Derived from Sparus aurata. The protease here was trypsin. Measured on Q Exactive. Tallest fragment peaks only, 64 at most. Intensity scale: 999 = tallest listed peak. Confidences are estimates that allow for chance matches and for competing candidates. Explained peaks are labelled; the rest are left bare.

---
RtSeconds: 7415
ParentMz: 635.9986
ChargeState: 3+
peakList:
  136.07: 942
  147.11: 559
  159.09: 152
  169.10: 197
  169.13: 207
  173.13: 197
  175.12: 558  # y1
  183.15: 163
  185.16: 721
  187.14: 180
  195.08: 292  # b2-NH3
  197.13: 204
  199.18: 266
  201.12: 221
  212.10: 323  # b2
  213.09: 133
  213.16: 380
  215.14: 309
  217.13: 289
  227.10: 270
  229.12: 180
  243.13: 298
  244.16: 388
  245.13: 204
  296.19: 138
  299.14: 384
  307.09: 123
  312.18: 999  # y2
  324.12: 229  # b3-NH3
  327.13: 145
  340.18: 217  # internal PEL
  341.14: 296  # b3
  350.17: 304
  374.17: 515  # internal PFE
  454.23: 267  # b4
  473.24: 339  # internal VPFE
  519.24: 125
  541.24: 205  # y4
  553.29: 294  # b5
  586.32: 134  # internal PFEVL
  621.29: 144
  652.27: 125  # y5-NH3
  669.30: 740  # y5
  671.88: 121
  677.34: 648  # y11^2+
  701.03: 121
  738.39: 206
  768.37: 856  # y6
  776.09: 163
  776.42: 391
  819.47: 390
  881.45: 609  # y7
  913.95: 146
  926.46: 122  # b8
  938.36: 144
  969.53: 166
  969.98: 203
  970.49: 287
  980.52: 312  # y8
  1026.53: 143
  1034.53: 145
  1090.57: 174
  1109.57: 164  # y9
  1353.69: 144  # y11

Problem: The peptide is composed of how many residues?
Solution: It has 16 residues.

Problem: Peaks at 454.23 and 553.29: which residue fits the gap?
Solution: Taking the difference yields 99.06, in agreement with valine (V), residue mass 99.07.

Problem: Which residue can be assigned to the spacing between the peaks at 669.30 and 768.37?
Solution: The gap amounts to 99.07; the matching residue is valine (V) at residue mass 99.07.

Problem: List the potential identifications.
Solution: NPELVPFEVLVQNDHR - confident